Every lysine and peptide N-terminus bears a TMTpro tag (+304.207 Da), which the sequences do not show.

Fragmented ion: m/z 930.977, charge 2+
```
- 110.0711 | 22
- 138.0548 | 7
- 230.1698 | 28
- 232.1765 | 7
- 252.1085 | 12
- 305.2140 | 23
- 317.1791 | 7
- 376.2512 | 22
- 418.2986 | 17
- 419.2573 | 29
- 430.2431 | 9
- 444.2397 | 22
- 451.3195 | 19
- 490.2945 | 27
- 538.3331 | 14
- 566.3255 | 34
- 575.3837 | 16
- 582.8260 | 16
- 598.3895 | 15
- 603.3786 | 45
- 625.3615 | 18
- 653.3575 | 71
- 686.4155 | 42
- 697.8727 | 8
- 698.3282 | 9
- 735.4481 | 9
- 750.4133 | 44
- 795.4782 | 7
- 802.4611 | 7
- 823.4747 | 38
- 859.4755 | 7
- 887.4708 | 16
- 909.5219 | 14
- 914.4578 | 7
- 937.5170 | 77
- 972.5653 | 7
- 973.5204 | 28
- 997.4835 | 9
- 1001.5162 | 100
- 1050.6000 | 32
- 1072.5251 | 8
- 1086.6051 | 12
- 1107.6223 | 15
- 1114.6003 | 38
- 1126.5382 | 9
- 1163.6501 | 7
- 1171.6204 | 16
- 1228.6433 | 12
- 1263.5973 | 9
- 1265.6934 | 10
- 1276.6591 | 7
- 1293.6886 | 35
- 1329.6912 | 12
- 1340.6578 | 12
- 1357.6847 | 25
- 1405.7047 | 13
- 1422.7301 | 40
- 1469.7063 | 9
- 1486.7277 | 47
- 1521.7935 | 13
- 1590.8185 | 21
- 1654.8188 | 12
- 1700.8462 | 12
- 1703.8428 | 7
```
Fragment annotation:
- immonium H, 110.0711
- intact tag, 305.2140
- b1, 376.2512
- b2, 490.2945
- a3, 575.3837
- b3, 603.3786
- b4-CH4SO, 686.4155
- b4, 750.4133
- b5-CH4SO, 823.4747
- a5, 859.4755
- b5, 887.4708
- b6-CH4SO, 937.5170
- a6, 973.5204
- b6, 1001.5162
- b7-CH4SO, 1050.6000
- a7, 1086.6051
- b8-CH4SO, 1107.6223
- b7, 1114.6003
- b8, 1171.6204
- b9, 1228.6433
- b10-CH4SO, 1293.6886
- a10, 1329.6912
- b10-NH3, 1340.6578
- b10, 1357.6847
- b11-CH4SO, 1422.7301
- b11-NH3, 1469.7063
- b11, 1486.7277
- b12-CH4SO, 1521.7935
- b13-H2O, 1654.8188
ID: ANLM[Oxidation]HNLGGEEVSVA (prob. 99%)
Mods: oxidation on M4
Chemical formula: C72[13C]7H130N20[15N]2O27S
Calculated monoisotopic mass: 1859.9372 Da
Bonds covered: 11 of 14
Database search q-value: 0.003
Taxon: Mus musculus
Stretches of unproven order: V12-A15

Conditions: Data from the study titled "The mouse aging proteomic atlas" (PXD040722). The sample comes from Mus musculus. The sample: strain: C57BL/6J; genotype: wild type; mixed in run: ages 6, 15, 24 and 30 months. The proteins were cleaved with trypsin. Measured on Orbitrap Fusion Lumos.